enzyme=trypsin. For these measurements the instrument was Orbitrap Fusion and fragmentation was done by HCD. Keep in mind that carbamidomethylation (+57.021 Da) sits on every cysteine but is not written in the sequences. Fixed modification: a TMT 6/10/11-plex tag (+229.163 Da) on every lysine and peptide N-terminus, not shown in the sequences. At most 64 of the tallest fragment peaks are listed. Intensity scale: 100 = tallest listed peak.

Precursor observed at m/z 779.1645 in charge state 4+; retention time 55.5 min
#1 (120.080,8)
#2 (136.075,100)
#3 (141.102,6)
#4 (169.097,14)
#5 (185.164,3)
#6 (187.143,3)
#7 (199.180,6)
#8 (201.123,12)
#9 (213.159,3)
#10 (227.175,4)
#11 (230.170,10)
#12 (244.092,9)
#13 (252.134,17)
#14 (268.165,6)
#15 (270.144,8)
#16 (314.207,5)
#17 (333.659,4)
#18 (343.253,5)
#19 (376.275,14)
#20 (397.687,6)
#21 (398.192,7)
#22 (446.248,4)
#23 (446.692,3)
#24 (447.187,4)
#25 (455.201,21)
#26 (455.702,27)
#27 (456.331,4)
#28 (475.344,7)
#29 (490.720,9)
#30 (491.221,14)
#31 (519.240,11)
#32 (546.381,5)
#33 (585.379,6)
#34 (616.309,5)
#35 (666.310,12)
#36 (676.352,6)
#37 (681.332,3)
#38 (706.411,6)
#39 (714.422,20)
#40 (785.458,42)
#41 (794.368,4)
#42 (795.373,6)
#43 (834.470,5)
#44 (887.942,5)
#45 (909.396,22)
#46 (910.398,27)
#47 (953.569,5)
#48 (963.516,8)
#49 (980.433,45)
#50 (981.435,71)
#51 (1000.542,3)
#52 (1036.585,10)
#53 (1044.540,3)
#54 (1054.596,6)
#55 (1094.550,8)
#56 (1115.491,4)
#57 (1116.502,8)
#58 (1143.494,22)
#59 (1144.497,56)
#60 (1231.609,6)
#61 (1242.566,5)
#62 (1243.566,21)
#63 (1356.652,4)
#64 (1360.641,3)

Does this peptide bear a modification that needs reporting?
No reportable modification.

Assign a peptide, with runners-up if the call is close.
{"IIEEAPATIATPAVFEHMEQCAVK": "very strong"}

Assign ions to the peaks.
120.080: Imm-F, 230.170: cleaved tag, 252.134: int. PAT-H2O, 268.165: int. PAV, 270.144: int. PAT, 343.253: b1, 376.275: y1, 475.344: y2, 546.381: y3, 585.379: b3, 616.309: y8 2+, 681.332: int. PAVFEH, 706.411: y4, 714.422: b4, 785.458: b5, 834.470: y5, 887.942: y13 2+, 963.516: y6, 1036.585: b8-H2O, 1054.596: b8, 1094.550: y7, 1231.609: y8, 1360.641: y9

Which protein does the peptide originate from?
Acetyl-CoA carboxylase 1 (ACACA, Q13085), residues 387 to 410.

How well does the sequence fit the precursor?
The deviation from the calculated m/z of 779.1658 is -1.7 ppm.

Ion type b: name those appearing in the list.
b1, b3, b4, b5 and b8.

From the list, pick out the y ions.
y1, y2, y3, y4, y5, y6, y7, y8, y9 and y13.